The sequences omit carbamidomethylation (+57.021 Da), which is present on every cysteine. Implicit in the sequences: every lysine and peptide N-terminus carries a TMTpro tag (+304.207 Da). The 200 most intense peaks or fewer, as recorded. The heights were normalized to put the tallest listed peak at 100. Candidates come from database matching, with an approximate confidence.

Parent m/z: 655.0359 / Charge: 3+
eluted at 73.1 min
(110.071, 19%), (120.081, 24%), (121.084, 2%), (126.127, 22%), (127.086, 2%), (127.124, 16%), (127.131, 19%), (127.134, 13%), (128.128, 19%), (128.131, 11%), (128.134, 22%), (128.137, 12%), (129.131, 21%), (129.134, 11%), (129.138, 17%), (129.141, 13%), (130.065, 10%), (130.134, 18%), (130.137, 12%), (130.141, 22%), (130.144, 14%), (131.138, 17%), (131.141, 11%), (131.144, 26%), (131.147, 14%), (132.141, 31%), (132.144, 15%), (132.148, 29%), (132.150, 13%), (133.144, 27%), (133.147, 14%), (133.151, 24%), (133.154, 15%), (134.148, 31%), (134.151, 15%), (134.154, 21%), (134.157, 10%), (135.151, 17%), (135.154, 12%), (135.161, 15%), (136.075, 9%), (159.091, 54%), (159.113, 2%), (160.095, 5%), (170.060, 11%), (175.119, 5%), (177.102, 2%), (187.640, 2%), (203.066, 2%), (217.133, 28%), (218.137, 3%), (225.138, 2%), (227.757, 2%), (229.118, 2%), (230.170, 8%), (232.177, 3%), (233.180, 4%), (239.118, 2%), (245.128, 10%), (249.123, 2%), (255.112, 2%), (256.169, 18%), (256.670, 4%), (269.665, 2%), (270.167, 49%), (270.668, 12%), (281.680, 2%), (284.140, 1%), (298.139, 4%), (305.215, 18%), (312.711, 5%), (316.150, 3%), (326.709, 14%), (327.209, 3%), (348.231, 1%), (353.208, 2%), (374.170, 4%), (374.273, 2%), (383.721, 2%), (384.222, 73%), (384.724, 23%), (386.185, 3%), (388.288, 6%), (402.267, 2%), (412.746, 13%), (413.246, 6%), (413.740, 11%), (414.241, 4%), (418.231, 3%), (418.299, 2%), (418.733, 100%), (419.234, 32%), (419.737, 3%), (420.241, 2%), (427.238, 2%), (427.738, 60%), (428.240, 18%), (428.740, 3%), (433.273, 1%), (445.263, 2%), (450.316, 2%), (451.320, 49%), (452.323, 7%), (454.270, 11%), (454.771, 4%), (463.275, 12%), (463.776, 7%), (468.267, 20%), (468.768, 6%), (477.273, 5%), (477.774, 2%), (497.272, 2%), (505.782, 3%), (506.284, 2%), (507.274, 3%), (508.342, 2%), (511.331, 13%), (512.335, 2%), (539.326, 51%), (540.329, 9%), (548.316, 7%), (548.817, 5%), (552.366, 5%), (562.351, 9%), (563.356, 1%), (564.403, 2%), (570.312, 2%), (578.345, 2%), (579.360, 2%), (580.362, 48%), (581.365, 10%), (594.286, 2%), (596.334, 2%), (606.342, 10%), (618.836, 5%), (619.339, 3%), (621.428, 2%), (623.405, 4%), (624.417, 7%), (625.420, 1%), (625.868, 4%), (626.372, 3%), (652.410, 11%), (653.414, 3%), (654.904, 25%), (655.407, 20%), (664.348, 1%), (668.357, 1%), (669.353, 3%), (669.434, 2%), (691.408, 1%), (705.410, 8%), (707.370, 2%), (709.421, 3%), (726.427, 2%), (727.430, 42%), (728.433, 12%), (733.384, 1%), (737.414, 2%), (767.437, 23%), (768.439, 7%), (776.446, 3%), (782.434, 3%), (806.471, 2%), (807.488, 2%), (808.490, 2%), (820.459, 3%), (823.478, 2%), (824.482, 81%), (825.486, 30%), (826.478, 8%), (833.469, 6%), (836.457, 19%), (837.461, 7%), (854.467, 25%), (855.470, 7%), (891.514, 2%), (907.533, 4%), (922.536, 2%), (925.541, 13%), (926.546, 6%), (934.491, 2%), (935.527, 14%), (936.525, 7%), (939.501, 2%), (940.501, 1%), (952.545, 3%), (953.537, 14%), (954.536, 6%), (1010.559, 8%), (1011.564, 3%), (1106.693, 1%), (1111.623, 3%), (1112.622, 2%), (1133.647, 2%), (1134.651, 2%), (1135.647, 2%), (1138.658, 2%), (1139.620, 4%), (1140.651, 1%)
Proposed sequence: PHIDSVWPFEK
Match confidence: 99%
Mods: only the fixed ones
Chemical formula: C81[13C]14H141N17[15N]4O23
Precursor error: -0.1 ppm
Bond coverage: 10 of 10
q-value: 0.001
Source protein: Synaptic vesicle membrane protein VAT-1 homolog (VAT1, Q99536)
Protein positions: 356-366
Species: Homo sapiens
Precursor neutral mass: 1962.086 Da
Order not fixed by the main ion series: none
Explained peaks: 110.071 [immonium H]; 120.081 [immonium F]; 121.084 [immonium F isotope]; 126.127 [reporter ion]; 127.124 [reporter ion]; 127.131 [reporter ion]; 127.134 [reporter ion]; 128.128 [reporter ion]; 128.131 [reporter ion]; 128.134 [reporter ion]; 128.137 [reporter ion]; 129.131 [reporter ion]; 129.134 [reporter ion]; 129.138 [reporter ion]; 129.141 [reporter ion]; 130.134 [reporter ion]; 130.137 [reporter ion]; 130.141 [reporter ion]; 130.144 [reporter ion]; 131.138 [reporter ion]; 131.141 [reporter ion]; 131.144 [reporter ion]; 131.147 [reporter ion]; 132.141 [reporter ion]; 132.144 [reporter ion]; 132.148 [reporter ion]; 132.150 [reporter ion]; 133.144 [reporter ion]; 133.147 [reporter ion]; 133.151 [reporter ion]; 133.154 [reporter ion]; 134.148 [reporter ion]; 134.151 [reporter ion]; 134.154 [reporter ion]; 134.157 [reporter ion]; 135.151 [reporter ion]; 135.154 [reporter ion]; 135.161 [reporter ion]; 159.091 [immonium W]; 160.095 [immonium W isotope]; 203.066 [internal DS]; 217.133 [internal PF-CO]; 218.137 [internal PF-CO isotope]; 229.118 [internal ID]; 245.128 [internal PF]; 270.167 [b2++]; 270.668 [b2++ isotope]; 281.680 [y2-H2O++]; 284.140 [internal WP]; 298.139 [internal IDS-H2O]; 305.215 [intact tag]; 316.150 [internal IDS]; 326.709 [b3++]; 327.209 [b3++ isotope]; 374.170 [internal PFE]; 374.273 [a1+]; 384.222 [b4++]; 384.724 [b4++ isotope]; 402.267 [b1+]; 412.746 [y4++]; 413.246 [y4++ isotope]; 418.733 [b5-H2O++]; 419.234 [b5-H2O++ isotope]; 419.737 [b5-H2O++ 2nd isotope]; 420.241 [b5-H2O++ 3rd isotope]; 427.738 [b5++]; 428.240 [b5++ isotope]; 428.740 [b5++ 2nd isotope]; 451.320 [y1+]; 452.323 [y1+ isotope]; 468.267 [b6-H2O++]; 468.768 [b6-H2O++ isotope]; 477.273 [b6++]; 477.774 [b6++ isotope]; 497.272 [y5-NH3++]; 505.782 [y5++]; 506.284 [y5++ isotope]; 511.331 [a2+]; 512.335 [a2+ isotope]; 539.326 [b2+]; 540.329 [b2+ isotope]; 562.351 [y2-H2O+]; 563.356 [y2-H2O+ isotope]; 570.312 [b7++]; 580.362 [y2+]; 581.365 [y2+ isotope]; 618.836 [b8++]; 619.339 [b8++ isotope]; 624.417 [a3+]; 625.420 [a3+ isotope]; 652.410 [b3+]; 653.414 [b3+ isotope]; 709.421 [y3-H2O+]; 727.430 [y3+]; 728.433 [y3+ isotope]; 767.437 [b4+]; 768.439 [b4+ isotope]; 806.471 [y4-H2O+]; 824.482 [y4+]; 825.486 [y4+ isotope]; 826.478 [a5+]; 836.457 [b5-H2O+]; 837.461 [b5-H2O+ isotope]; 854.467 [b5+]; 855.470 [b5+ isotope]; 925.541 [a6+]; 926.546 [a6+ isotope]; 935.527 [b6-H2O+]; 936.525 [b6-H2O+ isotope]; 953.537 [b6+]; 954.536 [b6+ isotope]; 1010.559 [y5+]; 1011.564 [y5+ isotope]; 1111.623 [a7+]; 1112.622 [a7+ isotope]; 1139.620 [b7+]

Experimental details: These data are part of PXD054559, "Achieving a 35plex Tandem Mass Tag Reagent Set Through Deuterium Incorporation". Species: Homo sapiens. The digesting enzyme was trypsin. Fragmentation method: HCD.